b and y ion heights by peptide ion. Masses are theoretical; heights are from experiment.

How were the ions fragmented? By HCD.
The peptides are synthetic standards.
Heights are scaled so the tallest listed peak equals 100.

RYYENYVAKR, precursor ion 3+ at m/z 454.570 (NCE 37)
• 175.119 = 54 [y1]
• 187.629 = 3 [y3^2]
• 237.163 = 3 [y4^2]
• 303.214 = 12 [y2]
• 318.695 = 2 [y5^2]
• 320.172 = 19 [b2]
• 374.251 = 100 [y3]
• 473.319 = 64 [y4]
• 483.235 = 50 [b3]
• 612.278 = 65 [b4]
• 636.383 = 18 [y5]
• 726.321 = 83 [b5]
• 750.426 = 7 [y6]
• 879.468 = 1 [y7]
• 889.384 = 11 [b6]

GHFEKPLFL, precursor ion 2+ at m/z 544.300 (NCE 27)
• 132.102 = 7 [y1]
• 195.088 = 100 [b2]
• 279.170 = 30 [y2]
• 342.156 = 22 [b3]
• 348.677 = 1 [b6^2]
• 405.219 = 15 [b7^2]
• 471.199 = 13 [b4]
• 478.753 = 49 [b8^2]
• 489.307 = 26 [y4]
• 515.790 = 15 [y8^2]
• 599.294 = 8 [b5]
• 617.402 = 10 [y5]
• 696.346 = 2 [b6]
• 809.430 = 22 [b7]
• 893.513 = 73 [y7]
• 956.499 = 7 [b8]

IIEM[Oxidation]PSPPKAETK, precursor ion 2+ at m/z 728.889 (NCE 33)
• 147.113 = 12 [y1]
• 227.175 = 38 [b2]
• 248.160 = 22 [y2]
• 356.218 = 33 [b3]
• 385.724 = 7 [y7^2]
• 429.240 = 3 [y8^2]
• 448.240 = 6 [y4]
• 477.766 = 10 [y9^2]
• 503.253 = 15 [b4]
• 551.284 = 11 [y10^2]
• 615.805 = 14 [y11^2]
• 672.347 = 8 [y12^2]
• 673.388 = 9 [y6]
• 770.441 = 78 [y7]
• 857.473 = 12 [y8]
• 954.525 = 100 [y9]
• 1101.561 = 7 [y10]
• 1209.618 = 5 [b11]
• 1230.604 = 11 [y11]